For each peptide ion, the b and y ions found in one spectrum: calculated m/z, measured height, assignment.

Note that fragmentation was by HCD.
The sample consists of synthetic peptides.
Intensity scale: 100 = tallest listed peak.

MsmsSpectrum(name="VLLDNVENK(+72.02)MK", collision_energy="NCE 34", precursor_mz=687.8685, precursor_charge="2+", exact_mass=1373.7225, mass_to_charge=[147.113, 213.160, 278.153, 326.244, 441.271, 478.269, 555.314, 592.312, 721.355, 820.423, 934.466, 1049.493, 1097.584, 1162.577, 1275.661], intensity=[41.6, 96.2, 12.5, 4.1, 4.0, 27.5, 4.8, 41.0, 71.6, 32.9, 47.7, 100.0, 3.8, 99.2, 8.9], annotation=["y1", "b2", "y2", "b3", "b4", "y3", "b5", "y4", "y5", "y6", "y7", "y8", "b9", "y9", "y10"])

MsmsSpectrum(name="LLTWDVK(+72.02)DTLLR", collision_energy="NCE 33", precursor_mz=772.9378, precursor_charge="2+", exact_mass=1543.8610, mass_to_charge=[175.119, 227.175, 288.203, 328.223, 401.287, 502.335, 617.362, 629.329, 629.340, 817.478, 916.546, 1031.573, 1217.652, 1318.700, 1431.784], intensity=[21.2, 34.1, 5.2, 11.6, 3.9, 25.8, 25.0, 3.4, 3.4, 47.8, 46.9, 100.0, 55.0, 57.7, 3.7], annotation=["y1", "b2", "y2", "b3", "y3", "y4", "y5", "b5", "b10++", "y6", "y7", "y8", "y9", "y10", "y11"])

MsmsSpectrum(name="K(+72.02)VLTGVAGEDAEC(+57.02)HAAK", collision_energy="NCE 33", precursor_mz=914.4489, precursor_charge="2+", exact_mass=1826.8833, mass_to_charge=[147.113, 218.150, 289.187, 300.192, 413.276, 426.246, 514.324, 571.345, 715.319, 1087.447, 1314.574], intensity=[9.4, 3.3, 6.6, 100.0, 44.1, 22.0, 9.0, 10.9, 5.8, 4.5, 18.1], annotation=["y1", "y2", "y3", "b2", "b3", "y4", "b4", "b5", "y6", "y10", "y13"])

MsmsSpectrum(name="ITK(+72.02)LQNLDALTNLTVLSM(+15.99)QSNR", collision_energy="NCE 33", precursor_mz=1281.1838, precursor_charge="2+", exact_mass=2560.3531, mass_to_charge=[175.119, 289.162, 376.194, 415.255, 504.252, 528.339, 651.288, 656.398, 738.320, 770.441, 851.404, 883.525, 950.472, 1051.520, 1069.589, 1164.604, 1278.647, 1379.695, 1492.779, 1563.816, 1678.843, 1791.927, 1905.970], intensity=[24.3, 19.8, 19.7, 92.2, 34.1, 35.0, 27.3, 15.7, 71.9, 23.6, 100.0, 25.9, 33.0, 51.8, 10.8, 18.8, 37.1, 47.2, 25.5, 23.8, 28.9, 8.6, 7.8], annotation=["y1", "y2", "y3", "b3", "y4", "b4", "y5", "b5", "y6", "b6", "y7", "b7", "y8", "y9", "b9", "y10", "y11", "y12", "y13", "y14", "y15", "y16", "y17"])

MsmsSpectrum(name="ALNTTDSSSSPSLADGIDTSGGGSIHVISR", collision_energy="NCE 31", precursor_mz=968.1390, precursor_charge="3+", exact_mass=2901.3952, mass_to_charge=[175.119, 185.128, 262.151, 299.171, 306.185, 362.727, 375.235, 400.219, 406.243, 434.754, 463.264, 474.303, 491.775, 535.291, 585.815, 611.362, 616.294, 643.328, 703.326, 724.446, 785.895, 790.358, 811.478, 821.413, 868.500, 877.390, 877.955, 925.521, 964.422, 969.998, 982.543, 1013.514, 1057.030, 1069.575, 1100.546, 1144.062, 1148.507, 1170.623, 1201.575, 1252.099, 1285.650, 1302.623, 1359.644, 1398.734, 1447.655, 1455.755, 1504.676, 1570.782, 1641.819, 1754.903, 1938.988], intensity=[40.7, 40.2, 28.5, 43.0, 7.0, 2.8, 41.4, 28.5, 2.8, 8.1, 3.8, 28.2, 9.3, 15.8, 13.1, 35.7, 6.5, 8.6, 12.1, 6.3, 2.3, 8.5, 10.4, 11.7, 16.0, 2.6, 5.8, 30.0, 2.7, 100.0, 27.7, 32.9, 5.0, 25.4, 13.8, 24.1, 2.1, 39.8, 33.1, 14.1, 45.5, 12.5, 1.0, 4.8, 0.5, 23.8, 3.1, 10.2, 9.9, 1.1, 1.8], annotation=["y1", "b2", "y2", "b3", "y5++", "y6++", "y3", "b4", "y7++", "y8++", "y9++", "y4", "y10++", "y11++", "y12++", "y5", "b6", "y13++", "b7", "y6", "y16++", "b8", "y7", "y17++", "y8", "b9", "y18++", "y9", "b10", "y20++", "y10", "y21++", "y22++", "y11", "y23++", "y24++", "b12", "y12", "y25++", "y26++", "y13", "y27++", "y28++", "y14", "b15", "y15", "b16", "y16", "y17", "y18", "y20"])

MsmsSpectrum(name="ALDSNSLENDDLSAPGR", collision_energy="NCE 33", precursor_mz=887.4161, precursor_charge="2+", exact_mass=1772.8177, mass_to_charge=[175.119, 185.128, 232.140, 300.155, 329.193, 387.187, 400.230, 487.262, 588.262, 600.346, 715.373, 830.389, 830.400, 944.432, 944.443, 1073.486, 1186.570, 1273.602, 1387.645, 1474.677, 1589.704], intensity=[41.2, 26.0, 8.8, 17.1, 100.0, 6.9, 36.7, 38.5, 9.2, 30.0, 21.3, 18.7, 18.7, 56.9, 56.9, 89.9, 47.9, 44.7, 24.4, 13.5, 13.0], annotation=["y1", "b2", "y2", "b3", "y3", "b4", "y4", "y5", "b6", "y6", "y7", "b8", "y8", "b9", "y9", "y10", "y11", "y12", "y13", "y14", "y15"])